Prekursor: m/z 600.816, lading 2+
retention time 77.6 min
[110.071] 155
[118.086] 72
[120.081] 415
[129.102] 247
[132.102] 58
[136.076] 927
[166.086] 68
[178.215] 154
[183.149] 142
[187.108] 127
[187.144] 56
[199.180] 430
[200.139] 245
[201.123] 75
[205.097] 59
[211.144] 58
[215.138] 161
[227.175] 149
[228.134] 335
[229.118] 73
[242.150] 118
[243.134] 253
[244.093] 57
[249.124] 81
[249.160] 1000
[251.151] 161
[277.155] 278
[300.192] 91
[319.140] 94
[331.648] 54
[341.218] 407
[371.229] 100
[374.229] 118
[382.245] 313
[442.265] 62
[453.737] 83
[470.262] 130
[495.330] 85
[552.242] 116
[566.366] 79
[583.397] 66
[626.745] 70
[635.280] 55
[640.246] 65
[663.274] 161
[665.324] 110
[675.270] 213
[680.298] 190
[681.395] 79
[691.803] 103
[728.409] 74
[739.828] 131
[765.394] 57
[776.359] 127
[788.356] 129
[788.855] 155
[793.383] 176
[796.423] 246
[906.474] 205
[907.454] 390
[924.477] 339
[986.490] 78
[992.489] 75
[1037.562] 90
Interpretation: YLQDDALHLL
Est. probability: 0.99
Modifications: none | Elemental formula: C55H85N13O17 | Theoretical neutral mass: 1199.6186 Da | Backbone bonds with an ion: 8 of 9 | Source protein: Cerebral cavernous malformations 2 protein-like (CCM2L, Q9NUG4) | Location: 142-151 | Residues whose order the peaks leave open: H8-L9
Labelled peaks: 249.160: a2, 136.076: immonium Y, 907.454: y8-NH3, 924.477: y8, 382.245: y3, 277.155: b2, 796.423: y7, 906.474: y8-H2O, 110.071: immonium H, 227.175: y2-H2O, 1037.562: y9, 495.330: y4, 453.737: y8-H2O++, 566.366: y5, 681.395: y6, 132.102: y1

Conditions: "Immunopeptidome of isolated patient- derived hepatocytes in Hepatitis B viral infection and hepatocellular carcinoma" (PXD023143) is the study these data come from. Sample organism: Homo sapiens. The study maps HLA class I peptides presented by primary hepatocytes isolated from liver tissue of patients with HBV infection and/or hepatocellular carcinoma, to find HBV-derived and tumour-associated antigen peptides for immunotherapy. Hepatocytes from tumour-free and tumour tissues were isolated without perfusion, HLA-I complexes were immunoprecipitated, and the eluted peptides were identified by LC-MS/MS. Protease digestion: not performed. Measured on Orbitrap Fusion Lumos (HCD).